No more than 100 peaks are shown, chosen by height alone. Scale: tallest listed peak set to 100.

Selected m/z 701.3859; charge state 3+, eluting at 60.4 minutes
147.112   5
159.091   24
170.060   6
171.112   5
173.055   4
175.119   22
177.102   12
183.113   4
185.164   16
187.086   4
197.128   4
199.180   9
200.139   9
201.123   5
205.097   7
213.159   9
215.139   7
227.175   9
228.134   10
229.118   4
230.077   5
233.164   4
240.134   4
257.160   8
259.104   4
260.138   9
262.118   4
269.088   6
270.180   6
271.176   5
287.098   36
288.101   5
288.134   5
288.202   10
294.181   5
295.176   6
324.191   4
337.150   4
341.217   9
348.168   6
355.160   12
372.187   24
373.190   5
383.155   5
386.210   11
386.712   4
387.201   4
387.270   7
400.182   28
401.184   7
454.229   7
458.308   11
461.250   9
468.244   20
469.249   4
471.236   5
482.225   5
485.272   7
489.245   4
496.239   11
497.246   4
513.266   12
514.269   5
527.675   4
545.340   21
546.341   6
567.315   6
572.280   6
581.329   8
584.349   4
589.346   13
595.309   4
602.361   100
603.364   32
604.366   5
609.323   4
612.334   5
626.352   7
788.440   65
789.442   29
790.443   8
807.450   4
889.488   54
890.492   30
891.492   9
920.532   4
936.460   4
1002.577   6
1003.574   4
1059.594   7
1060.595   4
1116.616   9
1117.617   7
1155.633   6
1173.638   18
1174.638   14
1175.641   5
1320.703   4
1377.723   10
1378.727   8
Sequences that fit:
* GDNLILVGFGGGLTWGSAVIR - 99%
Molecular formula: C96H152N26O27
Calculated mass: 2101.1320 Da
Precursor error: +1.8 ppm
Bonds covered: 19 of 20
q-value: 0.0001
From protein: Beta-ketoacyl-[acyl-carrier-protein] synthase III (fabH, A3DDZ1)
Species: Acetivibrio thermocellus
Precursor neutral mass: 2101.136 Da
Order not fixed by the main ion series: G1-D2
Peak labels:
imm(W): 159.091
GL internal: 171.112
b2: 173.055
y1: 175.119
GF-CO internal: 177.102
LV-CO internal: 185.164
LT-H2O internal: 197.128
LI-CO internal: 199.180
NL-CO internal: 200.139
GF internal: 205.097
LV internal: 213.159
LT internal: 215.139
LI internal: 227.175
NL internal: 228.134
DN internal: 230.077
a3: 259.104
TW-CO internal: 260.138
GFG internal: 262.118
b3-H2O: 269.088
LVG internal: 270.180
y2-NH3: 271.176
b3: 287.098
b3+i: 288.101
TW internal: 288.134
y2: 288.202
NLI internal: 341.217
a4: 372.187
a4+i: 373.190
b4-NH3: 383.155
y7-NH3^2: 386.210
y7-NH3^2+i: 386.712
y3: 387.270
b4: 400.182
b4+i: 401.184
y4: 458.308
a5: 485.272
b5-NH3: 496.239
b5-NH3+i: 497.246
b5: 513.266
b5+i: 514.269
y5: 545.340
y5+i: 546.341
y6-H2O: 584.349
y6: 602.361
y6+i: 603.364
y6+2i: 604.366
b6-NH3: 609.323
b6: 626.352
y7: 788.440
y7+i: 789.442
y7+2i: 790.443
y8: 889.488
y8+i: 890.492
y8+2i: 891.492
y9: 1002.577
y9+i: 1003.574
y10: 1059.594
y10+i: 1060.595
y11: 1116.616
y11+i: 1117.617
y12-H2O: 1155.633
y12: 1173.638
y12+i: 1174.638
y12+2i: 1175.641
y13: 1320.703
y14: 1377.723
y14+i: 1378.727

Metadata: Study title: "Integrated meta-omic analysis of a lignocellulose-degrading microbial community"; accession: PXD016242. Conditions of this sample: organism: SEM1b microbial consortium (Ruminiclostridium thermocellum, Coprothermobacter proteolyticus, Methanothermobacter thermautotrophicus and others); material: cells from culture; medium: spruce cellulose medium; time: 13 h. enzyme=trypsin. Instrument: Q Exactive (fragmentation by HCD).